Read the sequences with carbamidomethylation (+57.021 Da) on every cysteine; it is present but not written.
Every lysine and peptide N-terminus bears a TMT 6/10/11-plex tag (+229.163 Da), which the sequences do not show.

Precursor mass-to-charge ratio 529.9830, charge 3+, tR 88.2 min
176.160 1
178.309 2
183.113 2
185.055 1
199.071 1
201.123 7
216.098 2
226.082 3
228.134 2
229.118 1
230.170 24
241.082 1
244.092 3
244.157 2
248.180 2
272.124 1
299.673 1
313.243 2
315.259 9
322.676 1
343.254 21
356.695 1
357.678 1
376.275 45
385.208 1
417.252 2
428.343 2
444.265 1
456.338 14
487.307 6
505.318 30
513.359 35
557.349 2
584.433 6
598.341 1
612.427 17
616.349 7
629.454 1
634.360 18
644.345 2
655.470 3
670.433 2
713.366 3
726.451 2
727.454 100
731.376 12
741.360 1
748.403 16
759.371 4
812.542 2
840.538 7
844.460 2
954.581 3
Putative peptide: IIGVDINEEK
Est. probability: 0.99
Could also be: none
Formula: C65[13C]8H124N14[15N]2O22 | Calculated monoisotopic mass: 1586.9285 Da | Precursor error: -0.8 ppm | Residues the ladder does not order: none
What each peak is: 201.123 is int. DI-28; 216.098 is int. NE-28; 226.082 is int. NE-18; 228.134 is int. IN; 229.118 is int. DI; 230.170 is tag ion; 244.092 is int. NE; 244.157 is y2-18(2+); 272.124 is int. GVD; 315.259 is a1; 343.254 is b1; 376.275 is y1; 385.208 is int. IGVD; 428.343 is a2; 456.338 is b2; 487.307 is y2-18; 505.318 is y2; 513.359 is b3; 584.433 is a4; 612.427 is b4; 616.349 is y3-18; 634.360 is y3; 727.454 is b5; 731.376 is y4-17; 748.403 is y4; 812.542 is a6; 840.538 is b6; 844.460 is y5-17; 954.581 is b7

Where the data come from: Sample origin: Mus musculus. Sample conditions: material: jejunal tissue. The peptides come from proteins digested with trypsin. Run on Orbitrap Fusion Lumos, fragmented with HCD.